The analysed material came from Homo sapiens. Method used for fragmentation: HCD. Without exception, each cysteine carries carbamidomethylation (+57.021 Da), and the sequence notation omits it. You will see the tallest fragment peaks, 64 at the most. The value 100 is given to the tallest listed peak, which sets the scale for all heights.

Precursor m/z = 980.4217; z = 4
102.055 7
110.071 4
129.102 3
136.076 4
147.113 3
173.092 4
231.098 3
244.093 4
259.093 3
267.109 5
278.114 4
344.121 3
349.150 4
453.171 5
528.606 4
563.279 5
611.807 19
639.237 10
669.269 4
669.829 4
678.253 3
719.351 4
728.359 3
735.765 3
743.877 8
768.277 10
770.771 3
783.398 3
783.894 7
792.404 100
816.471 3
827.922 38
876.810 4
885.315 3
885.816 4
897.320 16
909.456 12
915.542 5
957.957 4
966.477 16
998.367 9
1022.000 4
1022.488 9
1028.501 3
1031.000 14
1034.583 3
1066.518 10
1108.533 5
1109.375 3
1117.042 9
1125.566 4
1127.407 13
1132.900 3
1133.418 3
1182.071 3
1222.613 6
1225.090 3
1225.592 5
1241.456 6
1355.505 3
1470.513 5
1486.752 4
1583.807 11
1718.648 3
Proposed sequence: HEGEGEEETENNDSETAENYAPPETEDVSNRNVVK - 0.99
PTMs: none; Bond coverage: 21 of 34; Source protein: Sperm acrosome membrane-associated protein 1 (SPACA1, Q9HBV2); Position in protein: 43-77; Organism: Homo sapiens
Peak labels:
102.055 7 imm. E
110.071 4 imm. H
129.102 3 y1-H2O
136.076 4 imm. Y
147.113 3 y1
173.092 4 int(TA)
231.098 3 int(ET)
244.093 4 int(EN)
259.093 3 int(EE)
267.109 5 b2
278.114 4 int(NY)
344.121 3 int(NND)
349.150 4 int(NYA)
453.171 5 b4
528.606 4 y14+++
563.279 5 ?
611.807 19 ?
639.237 10 b6
669.269 4 int(PPETED)
669.829 4 ?
678.253 3 b12++
719.351 4 ?
728.359 3 ?
735.765 3 b13++
743.877 8 y13++
768.277 10 b7
770.771 3 b14-NH3++
783.398 3 y14-H2O++
783.894 7 y14-NH3++
792.404 100 y14++
816.471 3 y7
827.922 38 y15++
876.810 4 ?
885.315 3 b16-H2O++
885.816 4 b16-NH3++
897.320 16 b8
909.456 12 y16++
915.542 5 y8
957.957 4 y17-NH3++
966.477 16 y17++
998.367 9 b9
1022.000 4 y18-H2O++
1022.488 9 y18-NH3++
1028.501 3 ?
1031.000 14 y18++
1034.583 3 ?
1066.518 10 y19++
1108.533 5 y20-NH3++
1109.375 3 ?
1117.042 9 y20++
1125.566 4 ?
1127.407 13 b10
1132.900 3 ?
1133.418 3 ?
1182.071 3 ?
1222.613 6 ?
1225.090 3 y22++
1225.592 5 y22++ 13C
1241.456 6 b11
1355.505 3 b12
1470.513 5 b13
1486.752 4 y13
1583.807 11 y14
1718.648 3 ?